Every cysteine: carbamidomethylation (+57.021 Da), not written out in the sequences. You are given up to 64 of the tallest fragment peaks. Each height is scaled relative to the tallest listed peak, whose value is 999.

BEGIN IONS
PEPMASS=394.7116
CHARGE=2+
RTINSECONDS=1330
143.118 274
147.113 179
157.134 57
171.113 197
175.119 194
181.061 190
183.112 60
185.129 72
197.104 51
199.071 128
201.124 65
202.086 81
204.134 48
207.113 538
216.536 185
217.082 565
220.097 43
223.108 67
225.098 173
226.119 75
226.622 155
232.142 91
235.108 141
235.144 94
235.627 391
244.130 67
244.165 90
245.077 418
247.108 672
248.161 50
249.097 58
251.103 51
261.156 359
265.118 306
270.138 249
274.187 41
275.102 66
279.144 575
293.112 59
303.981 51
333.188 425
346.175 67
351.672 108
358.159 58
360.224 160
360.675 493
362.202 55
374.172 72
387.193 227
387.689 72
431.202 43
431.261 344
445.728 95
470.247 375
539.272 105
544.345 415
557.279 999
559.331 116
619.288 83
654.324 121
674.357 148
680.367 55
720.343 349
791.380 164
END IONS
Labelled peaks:
y1	147.113
y2	261.156
y3	360.224
y4	431.261
y5	544.345
b2	245.077
b3	358.159
y2-NH3	244.130
a2	217.082
Suggested sequence: DELAVNK
Estimated probability: 98%
Elemental formula: C33H57N9O13; Calculated monoisotopic mass: 787.4076 Da; Explained intensity: 21%; Bonds covered: 5 of 6; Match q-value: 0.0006; Source protein: B-cell receptor-associated protein (BCAP31, Q5E9F1); Position in protein: 192-198; Protein's organism: Bos taurus; Residues whose order the peaks leave open: D1-E2
Probable second peptide in the scan: EYVAYSHTGR, charge 3, m/z 394.86; its peaks: y1 175.119, y2 232.142, b2 293.112, y3 333.188, y4 470.247, y5 557.279, y6 720.343, y7 791.380

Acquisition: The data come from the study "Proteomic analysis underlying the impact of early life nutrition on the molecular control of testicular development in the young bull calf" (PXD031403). This one is from Bos taurus. The sample: material: testes parenchyma. Protein cleavage by trypsin. Peptides were fragmented with HCD and the spectra were recorded on Q Exactive.